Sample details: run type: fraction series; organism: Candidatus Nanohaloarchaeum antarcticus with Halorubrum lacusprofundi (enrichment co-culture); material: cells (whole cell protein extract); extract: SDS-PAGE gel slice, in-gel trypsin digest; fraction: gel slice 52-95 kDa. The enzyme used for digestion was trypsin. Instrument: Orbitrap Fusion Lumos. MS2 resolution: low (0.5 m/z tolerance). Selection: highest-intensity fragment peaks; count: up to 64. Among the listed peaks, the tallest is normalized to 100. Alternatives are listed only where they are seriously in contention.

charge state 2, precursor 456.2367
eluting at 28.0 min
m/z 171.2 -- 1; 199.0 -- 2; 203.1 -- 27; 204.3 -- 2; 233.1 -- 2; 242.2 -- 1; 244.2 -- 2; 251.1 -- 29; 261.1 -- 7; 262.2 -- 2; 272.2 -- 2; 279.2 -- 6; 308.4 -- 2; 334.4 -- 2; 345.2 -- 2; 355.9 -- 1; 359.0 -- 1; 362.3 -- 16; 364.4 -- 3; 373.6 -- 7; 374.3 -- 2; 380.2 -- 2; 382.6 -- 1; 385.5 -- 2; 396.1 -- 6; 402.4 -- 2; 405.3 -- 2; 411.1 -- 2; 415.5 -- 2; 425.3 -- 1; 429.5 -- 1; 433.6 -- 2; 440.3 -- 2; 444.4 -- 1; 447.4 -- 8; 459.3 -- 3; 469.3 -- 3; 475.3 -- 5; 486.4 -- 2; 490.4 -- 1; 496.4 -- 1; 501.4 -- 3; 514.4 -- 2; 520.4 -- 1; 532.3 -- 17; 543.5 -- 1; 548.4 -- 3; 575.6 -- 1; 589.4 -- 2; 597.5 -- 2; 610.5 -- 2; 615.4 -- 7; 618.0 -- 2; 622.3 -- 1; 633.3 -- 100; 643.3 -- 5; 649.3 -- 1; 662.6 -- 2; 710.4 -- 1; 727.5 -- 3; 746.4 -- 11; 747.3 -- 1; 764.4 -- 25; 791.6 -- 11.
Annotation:
362.3  y4
475.3  y5
532.3  y6
633.3  y7
764.4  y8
279.2  b2
345.2  y4-NH3
615.4  y7-H2O
746.4  y8-H2O
251.1  a2
447.4  p-H2O 2+
Suggested sequence: FMTGLTGGK
Probability: 0.99
Molecular formula: C40H66N10O12S; Monoisotopic mass: 910.4582 Da; Error: +0.7 ppm; Matched intensity: 61%; Backbone bonds with an ion: 5 of 8; Observed mass: 910.459 Da; Residues whose order the peaks leave open: T6-K9